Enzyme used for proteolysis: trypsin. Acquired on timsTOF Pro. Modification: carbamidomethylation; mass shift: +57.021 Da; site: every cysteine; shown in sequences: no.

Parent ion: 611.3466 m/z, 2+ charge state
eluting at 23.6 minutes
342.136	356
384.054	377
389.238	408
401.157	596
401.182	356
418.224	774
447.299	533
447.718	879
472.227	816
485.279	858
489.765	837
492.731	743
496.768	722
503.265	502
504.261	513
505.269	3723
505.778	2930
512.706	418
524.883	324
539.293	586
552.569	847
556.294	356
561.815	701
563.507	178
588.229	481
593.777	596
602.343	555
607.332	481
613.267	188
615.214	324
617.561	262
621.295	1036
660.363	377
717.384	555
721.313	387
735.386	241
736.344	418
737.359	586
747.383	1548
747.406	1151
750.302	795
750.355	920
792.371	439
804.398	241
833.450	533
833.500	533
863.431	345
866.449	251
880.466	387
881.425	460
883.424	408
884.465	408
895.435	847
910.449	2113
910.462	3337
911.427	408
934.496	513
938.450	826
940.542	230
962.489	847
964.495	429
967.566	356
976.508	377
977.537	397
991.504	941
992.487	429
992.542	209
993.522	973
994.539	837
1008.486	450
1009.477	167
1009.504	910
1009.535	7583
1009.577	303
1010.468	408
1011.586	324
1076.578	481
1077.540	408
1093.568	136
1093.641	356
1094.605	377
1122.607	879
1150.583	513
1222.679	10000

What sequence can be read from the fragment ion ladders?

With a charge of 2+, the precursor at m/z 611.3466 amounts to 1220.679 Da as a neutral molecule.

y series | from C-terminus | start H2O + H+ (19.018):
y(n) 389.238: +370.220 = a stretch that the mass alone does not identify
y(n) 504.261: +115.023 = D
y(n) 660.363: +156.102 = R
y(n) 747.406: +87.043 = S
y(n) 910.462: +163.056 = Y
y(n) 1009.535: +99.073 = V
y(n) 1122.607: +113.072 = L/I
From the final y ion to the whole peptide (MH+): 99.08 = V

The b series is read from the N-terminus and starts from a proton (1.007):
b(n) 833.450: +832.443 = a stretch that the mass alone does not identify
b(n) 962.489: +129.039 = E
Last b ion to MH+ minus water: 241.19 = maybe K + L/I; order not shown

These steps get as far as VLVYSRDE<241.19>, leaving the gaps open. L = Leu or Ile.

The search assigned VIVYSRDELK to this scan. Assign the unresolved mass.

241.19: LK, 241.179 by calculation
Its calculated mass is 1220.676 Da, and the precursor gives 1220.679.

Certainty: confident, 99%
Interpreted peaks: y3 (389.238), y4 (504.261), y5 (660.363), y6 (747.406), y7 (910.462), y8 (1009.535), y8^2 (505.269), y9 (1122.607), y9^2 (561.815), b7 (833.450), b8 (962.489), y8-H2O (991.504), y8-NH3 (992.487), a8 (934.496), precursor-H2O^2 (602.343)